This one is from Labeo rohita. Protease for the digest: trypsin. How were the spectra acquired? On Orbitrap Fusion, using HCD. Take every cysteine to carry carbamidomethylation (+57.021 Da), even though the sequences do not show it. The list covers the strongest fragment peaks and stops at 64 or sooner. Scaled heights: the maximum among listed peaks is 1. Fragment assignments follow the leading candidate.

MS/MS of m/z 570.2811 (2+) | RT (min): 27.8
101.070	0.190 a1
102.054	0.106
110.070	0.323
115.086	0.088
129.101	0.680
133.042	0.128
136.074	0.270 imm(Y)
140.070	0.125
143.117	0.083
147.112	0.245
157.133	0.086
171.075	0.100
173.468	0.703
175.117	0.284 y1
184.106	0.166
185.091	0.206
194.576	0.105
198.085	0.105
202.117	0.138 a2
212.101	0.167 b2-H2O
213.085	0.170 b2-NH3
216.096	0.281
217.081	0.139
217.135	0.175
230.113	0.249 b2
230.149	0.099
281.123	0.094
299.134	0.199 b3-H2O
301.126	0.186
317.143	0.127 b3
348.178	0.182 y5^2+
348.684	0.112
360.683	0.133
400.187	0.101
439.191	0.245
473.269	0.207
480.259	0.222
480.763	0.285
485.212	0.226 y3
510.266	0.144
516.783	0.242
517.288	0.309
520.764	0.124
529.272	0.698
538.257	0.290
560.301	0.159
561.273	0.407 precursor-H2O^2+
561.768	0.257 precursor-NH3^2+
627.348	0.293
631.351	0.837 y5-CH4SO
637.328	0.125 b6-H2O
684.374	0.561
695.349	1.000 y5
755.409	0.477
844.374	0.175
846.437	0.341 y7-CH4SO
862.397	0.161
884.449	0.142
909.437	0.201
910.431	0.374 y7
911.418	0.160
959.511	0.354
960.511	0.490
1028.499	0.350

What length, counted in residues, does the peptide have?
9 residues in total.

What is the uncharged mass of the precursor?
First m/z − 1.00728, then × 2: 1138.548 Da.

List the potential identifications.
QTSQPIYM[Oxidation]R [95%]

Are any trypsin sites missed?
No site was missed.

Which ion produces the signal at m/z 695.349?
The ion observed at m/z 695.349 is y5. It represents the last 5 residues (PIYMR), charge 1+.

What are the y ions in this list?
y1, y3, y5 and y7.